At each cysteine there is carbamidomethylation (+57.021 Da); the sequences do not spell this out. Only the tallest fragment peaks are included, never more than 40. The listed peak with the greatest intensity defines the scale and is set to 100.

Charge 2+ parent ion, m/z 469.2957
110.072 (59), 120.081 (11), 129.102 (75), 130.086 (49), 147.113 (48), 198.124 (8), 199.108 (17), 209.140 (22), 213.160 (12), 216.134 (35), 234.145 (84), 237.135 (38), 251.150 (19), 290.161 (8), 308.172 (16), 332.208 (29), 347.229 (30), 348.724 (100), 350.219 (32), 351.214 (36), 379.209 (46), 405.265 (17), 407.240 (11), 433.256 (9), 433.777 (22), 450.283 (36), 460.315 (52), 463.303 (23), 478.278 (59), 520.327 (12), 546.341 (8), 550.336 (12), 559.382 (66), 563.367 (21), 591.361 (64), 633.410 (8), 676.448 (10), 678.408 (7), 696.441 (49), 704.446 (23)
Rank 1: AGLHVLLSK (prob. 99%)
PTMs: none
Monoisotopic mass: 936.5757 Da
Share of listed intensity explained: 90%
Backbone bonds with an ion: 8 of 8
Protein match: E3 ubiquitin-protein ligase UBR2 (UBR2, Q8IWV8)
Position in protein: 619-627
Protein's organism: Homo sapiens
Neutral mass: 936.577 Da
Labelled peaks:
110.072 59 imm(H)
120.081 11 unknown
129.102 75 y1-18
130.086 49 y1-17
147.113 48 y1
198.124 8 unknown
199.108 17 unknown
209.140 22 int(HV-28)
213.160 12 int(VL)
216.134 35 y2-18
234.145 84 y2
237.135 38 int(HV)
251.150 19 int(LH)
290.161 8 unknown
308.172 16 int(GLH)
332.208 29 unknown
347.229 30 y3
348.724 100 y6^2
350.219 32 int(LHV)
351.214 36 a4
379.209 46 b4
405.265 17 y7^2
407.240 11 int(GLHV)
433.256 9 unknown
433.777 22 y8^2
450.283 36 a5
460.315 52 y4
463.303 23 int(LHVL)
478.278 59 b5
520.327 12 unknown
546.341 8 unknown
550.336 12 unknown
559.382 66 y5
563.367 21 a6
591.361 64 b6
633.410 8 unknown
676.448 10 a7
678.408 7 unknown
696.441 49 y6
704.446 23 b7

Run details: Sampled organism(s): Homo sapiens. Fragmentation was done with HCD.